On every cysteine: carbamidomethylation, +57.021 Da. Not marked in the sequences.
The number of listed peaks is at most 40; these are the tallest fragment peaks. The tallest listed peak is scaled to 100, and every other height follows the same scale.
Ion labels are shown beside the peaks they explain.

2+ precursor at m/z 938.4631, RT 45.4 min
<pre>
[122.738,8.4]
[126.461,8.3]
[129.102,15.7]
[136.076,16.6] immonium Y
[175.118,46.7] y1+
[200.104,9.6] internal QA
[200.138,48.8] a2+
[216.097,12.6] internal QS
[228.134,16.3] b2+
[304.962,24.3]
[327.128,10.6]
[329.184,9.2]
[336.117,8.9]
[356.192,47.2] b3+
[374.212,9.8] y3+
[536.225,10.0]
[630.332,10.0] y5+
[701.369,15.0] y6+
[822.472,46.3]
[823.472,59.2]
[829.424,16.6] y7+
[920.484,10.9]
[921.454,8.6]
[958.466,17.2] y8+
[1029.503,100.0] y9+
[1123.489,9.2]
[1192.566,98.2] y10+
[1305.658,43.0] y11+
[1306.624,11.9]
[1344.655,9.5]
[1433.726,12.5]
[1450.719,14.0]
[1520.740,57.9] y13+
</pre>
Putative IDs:
* NLQSQLYAEQAQQQAR (very strong)
Modifications: none
Molecular formula: C78H126N26O28
Error: -6.3 ppm
Share of listed intensity explained: 67%
Bond coverage: 11 of 15
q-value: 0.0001
Order not shown by the fragments: N1-L2, S4-Q5, Q14-A15

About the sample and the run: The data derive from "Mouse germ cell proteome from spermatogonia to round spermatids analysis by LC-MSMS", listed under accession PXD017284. The sample derives from Mus musculus. Recorded for this sample: material: male germ cells; fraction: fraction 2. The enzyme used for digestion was trypsin. Mass spectrometer Q Exactive HF, fragmentation HCD.